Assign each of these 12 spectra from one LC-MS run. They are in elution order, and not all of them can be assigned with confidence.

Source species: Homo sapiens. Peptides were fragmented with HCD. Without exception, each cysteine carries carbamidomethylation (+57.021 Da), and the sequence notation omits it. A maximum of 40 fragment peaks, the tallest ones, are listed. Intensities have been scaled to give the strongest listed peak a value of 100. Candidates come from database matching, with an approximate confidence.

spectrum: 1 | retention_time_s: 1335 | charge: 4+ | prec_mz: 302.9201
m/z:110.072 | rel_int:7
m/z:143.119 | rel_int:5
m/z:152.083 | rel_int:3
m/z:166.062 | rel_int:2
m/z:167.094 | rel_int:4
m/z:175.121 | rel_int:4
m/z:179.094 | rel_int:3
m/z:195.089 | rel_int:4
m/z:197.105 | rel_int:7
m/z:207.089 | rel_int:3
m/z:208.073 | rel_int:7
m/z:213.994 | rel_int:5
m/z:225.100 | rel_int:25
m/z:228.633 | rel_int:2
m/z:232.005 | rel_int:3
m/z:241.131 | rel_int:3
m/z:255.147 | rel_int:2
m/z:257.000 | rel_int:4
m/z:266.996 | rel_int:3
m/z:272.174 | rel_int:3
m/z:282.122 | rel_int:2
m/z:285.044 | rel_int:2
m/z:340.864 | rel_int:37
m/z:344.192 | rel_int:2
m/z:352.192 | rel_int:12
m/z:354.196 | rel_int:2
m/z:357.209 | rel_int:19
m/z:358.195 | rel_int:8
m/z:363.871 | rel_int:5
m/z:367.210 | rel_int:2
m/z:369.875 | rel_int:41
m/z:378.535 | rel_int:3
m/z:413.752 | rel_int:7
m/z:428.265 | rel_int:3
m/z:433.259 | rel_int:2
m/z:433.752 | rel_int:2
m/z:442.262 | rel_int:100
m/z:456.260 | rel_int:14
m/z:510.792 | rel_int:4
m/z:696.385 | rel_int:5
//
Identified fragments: 110.072 is Imm-H, 167.094 is internal-HG-CO, 175.121 is y1, 195.089 is internal-HG, 197.105 is internal-SH-CO, 207.089 is internal-SH-H2O, 225.100 is internal-SH, 228.633 is y4^2, 255.147 is y2-NH3, 272.174 is y2, 282.122 is internal-SHG, 340.864 is y9^3, 357.209 is y6^2, 369.875 is y10^3, 413.752 is y7^2, 428.265 is internal-GITR, 433.259 is y8-H2O^2, 433.752 is y8-NH3^2, 442.262 is y8^2, 456.260 is y4, 510.792 is y9^2, 696.385 is y6-NH3
Shortlist:
1. TSHGITRPSPR (almost certain, 99%)

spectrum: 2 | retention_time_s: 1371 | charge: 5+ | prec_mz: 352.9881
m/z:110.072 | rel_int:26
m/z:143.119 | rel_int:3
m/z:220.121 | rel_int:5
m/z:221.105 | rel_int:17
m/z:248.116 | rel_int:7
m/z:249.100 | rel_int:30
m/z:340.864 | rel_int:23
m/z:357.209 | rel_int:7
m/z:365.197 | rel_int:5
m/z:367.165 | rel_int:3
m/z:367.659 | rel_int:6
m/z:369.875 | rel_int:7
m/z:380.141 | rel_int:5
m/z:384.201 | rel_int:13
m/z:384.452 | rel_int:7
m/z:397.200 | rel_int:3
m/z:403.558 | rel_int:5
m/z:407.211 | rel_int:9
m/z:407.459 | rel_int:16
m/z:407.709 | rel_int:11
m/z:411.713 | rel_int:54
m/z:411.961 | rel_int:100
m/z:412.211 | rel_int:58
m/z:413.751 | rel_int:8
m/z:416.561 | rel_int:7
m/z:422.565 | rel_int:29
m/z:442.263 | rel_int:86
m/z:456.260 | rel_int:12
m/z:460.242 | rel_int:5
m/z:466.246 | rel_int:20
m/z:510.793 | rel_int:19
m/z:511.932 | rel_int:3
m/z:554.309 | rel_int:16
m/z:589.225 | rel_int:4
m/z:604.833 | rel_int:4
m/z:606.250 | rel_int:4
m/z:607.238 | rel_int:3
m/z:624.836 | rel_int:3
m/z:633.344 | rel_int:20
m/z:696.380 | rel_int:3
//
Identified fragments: 110.072 is Imm-H, 220.121 is y4-NH3^2, 340.864 is y9^3, 357.209 is y6^2, 365.197 is b3, 369.875 is y10^3, 403.558 is y11^3, 413.751 is y7^2, 422.565 is y12^3, 442.263 is y8^2, 456.260 is y4, 466.246 is y13^3, 510.793 is y9^2, 511.932 is y14^3, 554.309 is y10^2, 604.833 is y11^2, 624.836 is y12-NH3^2, 633.344 is y12^2, 696.380 is y6-NH3
Shortlist:
1. VQHMGTSHGITRPSPR (almost certain, 99%)

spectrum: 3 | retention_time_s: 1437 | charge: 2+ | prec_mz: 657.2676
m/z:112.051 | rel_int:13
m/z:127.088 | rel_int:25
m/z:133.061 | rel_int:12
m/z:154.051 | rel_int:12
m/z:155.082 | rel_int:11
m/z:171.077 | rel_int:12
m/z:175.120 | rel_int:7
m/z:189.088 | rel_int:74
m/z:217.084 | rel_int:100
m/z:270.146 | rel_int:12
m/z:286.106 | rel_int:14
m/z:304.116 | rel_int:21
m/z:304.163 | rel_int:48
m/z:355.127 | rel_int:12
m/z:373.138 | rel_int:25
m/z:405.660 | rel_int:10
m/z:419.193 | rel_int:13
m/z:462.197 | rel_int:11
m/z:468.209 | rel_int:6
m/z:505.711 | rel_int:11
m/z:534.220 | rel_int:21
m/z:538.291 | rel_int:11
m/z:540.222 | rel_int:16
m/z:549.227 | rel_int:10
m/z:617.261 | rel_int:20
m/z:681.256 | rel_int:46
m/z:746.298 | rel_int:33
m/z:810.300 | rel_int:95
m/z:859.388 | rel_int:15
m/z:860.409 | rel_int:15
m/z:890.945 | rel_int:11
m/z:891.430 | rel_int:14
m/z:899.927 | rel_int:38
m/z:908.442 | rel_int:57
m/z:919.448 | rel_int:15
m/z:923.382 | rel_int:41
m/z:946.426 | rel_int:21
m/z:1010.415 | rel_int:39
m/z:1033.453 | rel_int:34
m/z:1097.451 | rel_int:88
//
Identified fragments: 175.120 is y1, 189.088 is a2, 217.084 is b2, 286.106 is b3-H2O, 304.116 is b3, 304.163 is y2, 373.138 is b4-H2O, 419.193 is y3, 462.197 is y7^2, 505.711 is y8^2, 534.220 is y4, 540.222 is y9-H2O^2, 549.227 is y9^2, 617.261 is y5-CH4SO, 681.256 is y5, 746.298 is y6-CH4SO, 810.300 is y6, 859.388 is y7-CH4SO, 923.382 is y7, 1010.415 is y8, 1033.453 is y9-CH4SO, 1097.451 is y9
Shortlist:
1. SESSLEM[+15.9949]DDER (almost certain, 99%)

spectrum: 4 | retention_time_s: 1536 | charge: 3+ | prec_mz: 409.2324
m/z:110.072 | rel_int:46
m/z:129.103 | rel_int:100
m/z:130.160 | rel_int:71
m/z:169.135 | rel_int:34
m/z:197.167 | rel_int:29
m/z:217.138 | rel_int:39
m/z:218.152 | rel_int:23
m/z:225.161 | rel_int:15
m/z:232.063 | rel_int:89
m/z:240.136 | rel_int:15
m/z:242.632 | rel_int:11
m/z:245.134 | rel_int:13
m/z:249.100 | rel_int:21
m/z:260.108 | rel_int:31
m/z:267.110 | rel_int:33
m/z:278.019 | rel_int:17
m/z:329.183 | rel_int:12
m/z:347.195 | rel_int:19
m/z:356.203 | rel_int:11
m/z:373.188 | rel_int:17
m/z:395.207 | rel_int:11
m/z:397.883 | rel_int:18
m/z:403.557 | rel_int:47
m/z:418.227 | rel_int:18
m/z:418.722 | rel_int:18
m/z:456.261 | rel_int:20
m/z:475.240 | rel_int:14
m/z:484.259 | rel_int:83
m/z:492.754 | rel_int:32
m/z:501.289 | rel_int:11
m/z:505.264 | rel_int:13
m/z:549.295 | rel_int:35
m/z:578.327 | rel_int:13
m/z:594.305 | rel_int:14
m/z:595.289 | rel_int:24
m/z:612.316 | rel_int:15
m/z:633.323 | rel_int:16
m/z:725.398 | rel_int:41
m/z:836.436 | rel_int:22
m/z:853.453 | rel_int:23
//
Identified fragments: 110.072 is Imm-H, 217.138 is internal-LM-CO, 218.152 is y2, 225.161 is b2-NH3, 242.632 is y4^2, 245.134 is internal-LM, 249.100 is internal-HE-H2O, 260.108 is internal-MQ, 267.110 is internal-HE, 329.183 is y3-H2O, 347.195 is y3, 356.203 is b3-NH3, 395.207 is internal-HEK, 403.557 is precursor-NH3^3, 418.227 is y7-H2O^2, 418.722 is y7-NH3^2, 484.259 is y4, 492.754 is y8^2, 501.289 is b4, 549.295 is y9^2, 594.305 is y5-H2O, 595.289 is y5-NH3, 612.316 is y5, 725.398 is y6, 836.436 is y7-NH3, 853.453 is y7
Shortlist:
1. KLMQLQHEKA (almost certain, 99%)

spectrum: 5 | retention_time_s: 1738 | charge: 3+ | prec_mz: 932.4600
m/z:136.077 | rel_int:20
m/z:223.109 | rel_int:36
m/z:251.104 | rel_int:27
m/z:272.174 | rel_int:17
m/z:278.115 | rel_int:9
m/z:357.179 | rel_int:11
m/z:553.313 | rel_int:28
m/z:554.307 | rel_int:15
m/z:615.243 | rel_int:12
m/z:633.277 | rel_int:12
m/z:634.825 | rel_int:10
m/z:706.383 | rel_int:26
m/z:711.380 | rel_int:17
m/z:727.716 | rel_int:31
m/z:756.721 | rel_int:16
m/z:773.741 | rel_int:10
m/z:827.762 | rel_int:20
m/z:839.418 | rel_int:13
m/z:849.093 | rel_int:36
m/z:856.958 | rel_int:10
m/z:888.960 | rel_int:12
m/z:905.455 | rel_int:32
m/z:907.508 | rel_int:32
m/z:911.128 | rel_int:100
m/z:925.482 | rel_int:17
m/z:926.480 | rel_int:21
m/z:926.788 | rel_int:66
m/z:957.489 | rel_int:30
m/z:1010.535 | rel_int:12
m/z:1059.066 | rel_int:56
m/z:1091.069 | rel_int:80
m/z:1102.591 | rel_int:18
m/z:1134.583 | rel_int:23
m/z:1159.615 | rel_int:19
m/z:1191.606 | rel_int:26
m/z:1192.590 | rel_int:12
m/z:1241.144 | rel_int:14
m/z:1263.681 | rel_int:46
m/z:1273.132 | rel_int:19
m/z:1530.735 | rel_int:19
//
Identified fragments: 136.077 is Imm-Y, 223.109 is a2, 251.104 is b2, 272.174 is y2, 554.307 is y10^2, 615.243 is b5, 839.418 is y15^2, 849.093 is y23^3, 856.958 is y16-CH4SO^2, 888.960 is y16^2, 911.128 is precursor-CH4SO^3, 925.482 is y17-CH4SO^2, 926.788 is precursor-NH3^3, 957.489 is y17^2, 1059.066 is y20-CH4SO^2, 1091.069 is y20^2, 1134.583 is y21^2, 1191.606 is y22^2, 1241.144 is y23-CH4SO^2, 1273.132 is y23^2
Shortlist:
1. SYYNSPGLHVQHM[+15.9949]GTSHGITRPSPR (highly likely, 90%)

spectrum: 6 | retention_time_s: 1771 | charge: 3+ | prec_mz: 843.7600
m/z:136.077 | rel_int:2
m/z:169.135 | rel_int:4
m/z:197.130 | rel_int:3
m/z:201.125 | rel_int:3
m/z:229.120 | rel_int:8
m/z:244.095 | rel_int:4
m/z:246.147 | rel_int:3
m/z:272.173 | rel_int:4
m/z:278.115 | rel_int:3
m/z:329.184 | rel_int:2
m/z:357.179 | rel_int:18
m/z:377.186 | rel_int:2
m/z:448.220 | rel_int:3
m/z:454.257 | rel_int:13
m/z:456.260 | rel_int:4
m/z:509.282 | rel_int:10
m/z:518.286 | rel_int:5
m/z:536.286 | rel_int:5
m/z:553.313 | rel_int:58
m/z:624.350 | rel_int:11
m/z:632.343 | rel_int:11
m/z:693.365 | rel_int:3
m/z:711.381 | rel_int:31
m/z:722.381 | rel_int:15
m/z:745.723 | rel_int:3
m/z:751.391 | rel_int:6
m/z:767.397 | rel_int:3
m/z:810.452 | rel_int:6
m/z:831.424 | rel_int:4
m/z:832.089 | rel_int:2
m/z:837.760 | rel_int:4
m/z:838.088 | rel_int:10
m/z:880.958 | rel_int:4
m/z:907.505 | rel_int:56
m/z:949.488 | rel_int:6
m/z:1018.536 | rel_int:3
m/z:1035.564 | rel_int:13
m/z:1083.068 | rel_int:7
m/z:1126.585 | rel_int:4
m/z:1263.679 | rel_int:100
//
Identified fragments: 136.077 is Imm-Y, 272.173 is y2, 278.115 is b2, 456.260 is y4, 722.381 is y20^3, 751.391 is y21^3, 767.397 is y14^2, 831.424 is y15^2, 837.760 is precursor-H2O^3, 838.088 is precursor-NH3^3, 880.958 is y16^2, 949.488 is y17^2, 1083.068 is y20^2, 1126.585 is y21^2
Shortlist:
1. YNSPGLHVQHMGTSHGITRPSPR (highly likely, 90%)

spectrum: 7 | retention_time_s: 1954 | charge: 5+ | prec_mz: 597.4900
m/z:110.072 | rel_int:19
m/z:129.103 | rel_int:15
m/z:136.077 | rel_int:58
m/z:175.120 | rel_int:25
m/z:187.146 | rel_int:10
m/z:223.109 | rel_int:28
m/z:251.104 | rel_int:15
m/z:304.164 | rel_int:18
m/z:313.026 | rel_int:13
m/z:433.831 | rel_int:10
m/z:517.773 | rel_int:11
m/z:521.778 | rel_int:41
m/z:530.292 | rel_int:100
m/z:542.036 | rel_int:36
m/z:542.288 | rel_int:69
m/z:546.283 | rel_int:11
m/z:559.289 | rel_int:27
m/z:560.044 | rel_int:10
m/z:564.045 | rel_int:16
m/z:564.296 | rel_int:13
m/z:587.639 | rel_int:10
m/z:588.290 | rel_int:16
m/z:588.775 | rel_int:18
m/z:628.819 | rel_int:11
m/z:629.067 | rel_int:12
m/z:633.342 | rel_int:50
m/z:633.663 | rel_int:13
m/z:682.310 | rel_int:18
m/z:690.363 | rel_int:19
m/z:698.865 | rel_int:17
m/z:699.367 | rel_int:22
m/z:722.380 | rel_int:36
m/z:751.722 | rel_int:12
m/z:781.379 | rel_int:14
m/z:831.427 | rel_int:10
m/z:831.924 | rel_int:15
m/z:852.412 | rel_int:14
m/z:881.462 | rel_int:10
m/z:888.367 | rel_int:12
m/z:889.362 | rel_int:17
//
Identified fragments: 110.072 is Imm-H, 136.077 is Imm-Y, 175.120 is y1, 587.639 is y16^3, 633.342 is y12^2, 698.865 is y13^2, 699.367 is y13^2+i, 722.380 is y20^3, 831.427 is y15^2, 831.924 is y15^2+i
Shortlist:
1. GM[+15.9949]SYYNSPGLHVQHMGTSHGITRPSPR (about even, 60%)

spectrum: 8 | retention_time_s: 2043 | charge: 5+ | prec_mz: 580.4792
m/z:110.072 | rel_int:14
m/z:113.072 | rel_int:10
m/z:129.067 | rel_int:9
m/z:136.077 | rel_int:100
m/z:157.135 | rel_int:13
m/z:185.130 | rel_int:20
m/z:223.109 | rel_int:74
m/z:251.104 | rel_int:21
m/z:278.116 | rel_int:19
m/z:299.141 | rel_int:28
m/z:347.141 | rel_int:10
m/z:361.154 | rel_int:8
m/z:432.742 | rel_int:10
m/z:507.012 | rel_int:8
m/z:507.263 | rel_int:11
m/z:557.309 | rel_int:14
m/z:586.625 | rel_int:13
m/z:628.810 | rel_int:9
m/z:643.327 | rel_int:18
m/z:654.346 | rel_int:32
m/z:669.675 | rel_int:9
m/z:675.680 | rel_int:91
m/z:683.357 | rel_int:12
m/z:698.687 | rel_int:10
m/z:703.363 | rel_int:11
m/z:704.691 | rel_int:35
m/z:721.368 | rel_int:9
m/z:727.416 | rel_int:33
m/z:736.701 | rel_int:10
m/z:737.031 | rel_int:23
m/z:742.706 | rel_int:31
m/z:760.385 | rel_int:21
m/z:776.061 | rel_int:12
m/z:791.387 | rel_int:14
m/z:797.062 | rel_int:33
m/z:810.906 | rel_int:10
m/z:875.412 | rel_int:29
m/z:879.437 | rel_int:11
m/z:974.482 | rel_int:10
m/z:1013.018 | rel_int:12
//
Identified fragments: 110.072 is Imm-H, 129.067 is b2, 136.077 is Imm-Y, 223.109 is internal-SY-CO, 251.104 is internal-SY, 278.116 is internal-YN, 347.141 is b4, 432.742 is y8^2, 557.309 is y5, 586.625 is y16^3, 628.810 is y12^2, 643.327 is y18^3, 675.680 is y19^3, 704.691 is y20^3, 727.416 is y7, 742.706 is y21^3, 797.062 is y22^3, 810.906 is y15^2, 879.437 is y16^2, 1013.018 is y19^2
Shortlist:
1. AGMSYYNSPGLHVQHM[+15.9949]GTSHGITRPSP (almost certain, 99%)

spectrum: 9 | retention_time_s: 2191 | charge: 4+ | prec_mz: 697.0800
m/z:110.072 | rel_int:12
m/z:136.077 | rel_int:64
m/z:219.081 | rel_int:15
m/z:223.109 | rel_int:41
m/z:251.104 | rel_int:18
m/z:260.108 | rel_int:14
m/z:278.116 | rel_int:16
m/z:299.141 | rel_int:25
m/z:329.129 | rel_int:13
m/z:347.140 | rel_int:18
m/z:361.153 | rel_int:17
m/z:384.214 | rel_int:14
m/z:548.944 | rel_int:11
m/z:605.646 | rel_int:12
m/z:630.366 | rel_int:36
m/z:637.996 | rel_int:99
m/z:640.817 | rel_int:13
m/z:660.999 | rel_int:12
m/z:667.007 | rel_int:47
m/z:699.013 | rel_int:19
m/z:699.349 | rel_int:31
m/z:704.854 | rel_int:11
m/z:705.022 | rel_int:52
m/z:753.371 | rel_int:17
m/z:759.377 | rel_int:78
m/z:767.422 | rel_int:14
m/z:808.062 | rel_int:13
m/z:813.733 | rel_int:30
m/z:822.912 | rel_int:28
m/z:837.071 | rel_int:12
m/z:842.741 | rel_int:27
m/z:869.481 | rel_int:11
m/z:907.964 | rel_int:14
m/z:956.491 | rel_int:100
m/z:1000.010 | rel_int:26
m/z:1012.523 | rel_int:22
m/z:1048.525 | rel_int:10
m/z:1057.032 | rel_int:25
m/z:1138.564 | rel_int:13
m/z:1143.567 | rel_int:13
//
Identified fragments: 110.072 is Imm-H, 136.077 is Imm-Y, 219.081 is internal-MS, 223.109 is internal-SY-CO, 251.104 is internal-SY, 260.108 is b3, 278.116 is internal-YN, 329.129 is b4-H2O, 347.140 is b4, 384.214 is y7^2, 548.944 is y15^3, 605.646 is y17^3, 630.366 is y6, 637.996 is y18^3, 640.817 is y12^2, 667.007 is y19^3, 705.022 is y20^3, 759.377 is y21^3, 767.422 is y7, 813.733 is y22^3, 822.912 is y15^2, 842.741 is y23^3, 907.964 is y17^2, 956.491 is y18^2, 1000.010 is y19^2, 1012.523 is y10, 1048.525 is y20-NH3^2, 1057.032 is y20^2, 1138.564 is y21^2, 1143.567 is y11
Shortlist:
1. AGMSYYNSPGLHVQHMGTSHGITRPS (highly likely, 90%)

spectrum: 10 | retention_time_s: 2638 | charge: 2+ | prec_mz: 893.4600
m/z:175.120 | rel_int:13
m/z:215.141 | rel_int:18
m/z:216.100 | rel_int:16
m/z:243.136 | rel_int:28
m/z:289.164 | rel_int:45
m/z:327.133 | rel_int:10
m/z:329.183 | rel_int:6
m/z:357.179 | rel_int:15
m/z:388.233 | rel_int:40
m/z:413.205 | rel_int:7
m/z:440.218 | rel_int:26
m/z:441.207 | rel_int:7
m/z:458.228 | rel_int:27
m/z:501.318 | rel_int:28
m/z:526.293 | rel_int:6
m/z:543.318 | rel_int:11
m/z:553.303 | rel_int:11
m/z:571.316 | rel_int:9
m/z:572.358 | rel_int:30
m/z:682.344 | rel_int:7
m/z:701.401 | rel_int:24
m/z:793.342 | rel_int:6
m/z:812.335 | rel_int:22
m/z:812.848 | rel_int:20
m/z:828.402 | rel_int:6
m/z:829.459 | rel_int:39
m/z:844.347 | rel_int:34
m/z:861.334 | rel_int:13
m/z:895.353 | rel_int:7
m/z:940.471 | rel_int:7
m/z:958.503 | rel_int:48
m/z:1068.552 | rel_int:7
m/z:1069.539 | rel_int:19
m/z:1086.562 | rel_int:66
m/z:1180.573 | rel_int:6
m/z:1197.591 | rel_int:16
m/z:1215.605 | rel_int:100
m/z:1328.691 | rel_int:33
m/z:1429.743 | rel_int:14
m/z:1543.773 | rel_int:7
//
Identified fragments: 175.120 is y1, 215.141 is a2, 216.100 is internal-NT, 243.136 is b2, 289.164 is y2, 329.183 is a3, 357.179 is b3, 388.233 is y3, 440.218 is b4-H2O, 458.228 is b4, 501.318 is y4, 543.318 is a5, 553.303 is b5-H2O, 571.316 is b5, 572.358 is y5, 682.344 is b6-H2O, 701.401 is y6, 829.459 is y7, 958.503 is y8, 1068.552 is y9-H2O, 1069.539 is y9-NH3, 1086.562 is y9, 1197.591 is y10-H2O, 1215.605 is y10, 1328.691 is y11, 1429.743 is y12, 1543.773 is y13
Shortlist:
1. LENTLEQEQEALVNR (almost certain, 99%)

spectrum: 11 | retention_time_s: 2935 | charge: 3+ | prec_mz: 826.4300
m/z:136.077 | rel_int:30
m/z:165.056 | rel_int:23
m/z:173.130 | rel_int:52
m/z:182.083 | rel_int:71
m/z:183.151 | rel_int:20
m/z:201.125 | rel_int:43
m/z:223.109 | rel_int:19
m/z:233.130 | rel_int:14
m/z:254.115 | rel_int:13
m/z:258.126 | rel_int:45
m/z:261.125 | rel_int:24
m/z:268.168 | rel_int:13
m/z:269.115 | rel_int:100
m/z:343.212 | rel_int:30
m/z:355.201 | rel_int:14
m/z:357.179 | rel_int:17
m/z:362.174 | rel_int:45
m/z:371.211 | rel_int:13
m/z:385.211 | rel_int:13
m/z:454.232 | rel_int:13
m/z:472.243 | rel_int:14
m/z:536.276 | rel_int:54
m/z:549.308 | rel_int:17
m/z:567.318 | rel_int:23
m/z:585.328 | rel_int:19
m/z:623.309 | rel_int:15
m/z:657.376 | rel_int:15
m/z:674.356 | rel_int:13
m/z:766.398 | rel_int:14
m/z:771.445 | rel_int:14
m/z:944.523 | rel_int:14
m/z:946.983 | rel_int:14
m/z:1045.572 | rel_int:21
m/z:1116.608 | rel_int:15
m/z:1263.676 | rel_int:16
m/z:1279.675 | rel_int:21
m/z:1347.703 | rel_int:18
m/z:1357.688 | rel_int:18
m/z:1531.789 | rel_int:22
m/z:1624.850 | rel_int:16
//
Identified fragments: 136.077 is Imm-Y, 173.130 is a2, 182.083 is y1, 201.125 is b2, 233.130 is internal-PY-CO, 261.125 is internal-PY, 268.168 is internal-PGL, 269.115 is y2, 355.201 is internal-ISPG, 357.179 is b4-H2O, 362.174 is internal-PYT, 385.211 is internal-SSPI, 454.232 is b5-H2O, 472.243 is b5, 536.276 is y5, 567.318 is b6-H2O, 585.328 is b6, 623.309 is y6, 674.356 is y13^2, 766.398 is y15^2, 946.983 is y18^2, 1347.703 is y13, 1531.789 is y15
Shortlist:
1. TVSSPIPYTPSPSSSRPISPGLSY (highly likely, 90%)

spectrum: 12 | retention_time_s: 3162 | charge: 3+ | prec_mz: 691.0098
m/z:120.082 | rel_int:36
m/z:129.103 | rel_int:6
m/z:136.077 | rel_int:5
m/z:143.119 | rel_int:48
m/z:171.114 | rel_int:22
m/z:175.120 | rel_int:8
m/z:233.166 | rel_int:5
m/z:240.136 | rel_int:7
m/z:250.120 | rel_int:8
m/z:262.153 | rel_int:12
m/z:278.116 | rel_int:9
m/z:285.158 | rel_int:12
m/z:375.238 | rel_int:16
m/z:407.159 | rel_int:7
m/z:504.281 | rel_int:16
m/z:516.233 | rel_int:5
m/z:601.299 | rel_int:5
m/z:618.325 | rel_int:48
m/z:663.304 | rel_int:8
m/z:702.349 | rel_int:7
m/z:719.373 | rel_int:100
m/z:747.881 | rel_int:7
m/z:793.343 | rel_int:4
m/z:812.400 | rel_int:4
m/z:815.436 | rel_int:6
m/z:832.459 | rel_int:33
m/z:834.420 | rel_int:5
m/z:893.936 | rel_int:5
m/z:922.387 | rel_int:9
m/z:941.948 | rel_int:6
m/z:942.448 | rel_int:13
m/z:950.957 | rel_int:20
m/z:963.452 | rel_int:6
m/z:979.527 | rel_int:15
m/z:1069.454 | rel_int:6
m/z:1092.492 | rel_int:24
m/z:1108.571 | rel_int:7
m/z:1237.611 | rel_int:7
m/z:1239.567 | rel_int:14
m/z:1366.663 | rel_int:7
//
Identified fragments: 120.082 is Imm-F, 136.077 is Imm-Y, 143.119 is a2, 171.114 is b2, 175.120 is y1, 250.120 is internal-NY-CO, 262.153 is y2, 278.116 is internal-NY, 285.158 is b3, 375.238 is y3, 407.159 is internal-NYE, 504.281 is y4, 516.233 is internal-EKEE, 601.299 is y5-NH3, 618.325 is y5, 702.349 is y6-NH3, 719.373 is y6, 747.881 is y12^2, 812.400 is y13^2, 815.436 is y7-NH3, 832.459 is y7, 893.936 is y14^2, 941.948 is y15-H2O^2, 942.448 is y15-NH3^2, 950.957 is y15^2, 963.452 is b8, 979.527 is y8, 1092.492 is b9, 1108.571 is y9, 1237.611 is y10, 1239.567 is b10, 1366.663 is y11
Shortlist:
1. AVNYEKEEEFLTNELSR (almost certain, 99%)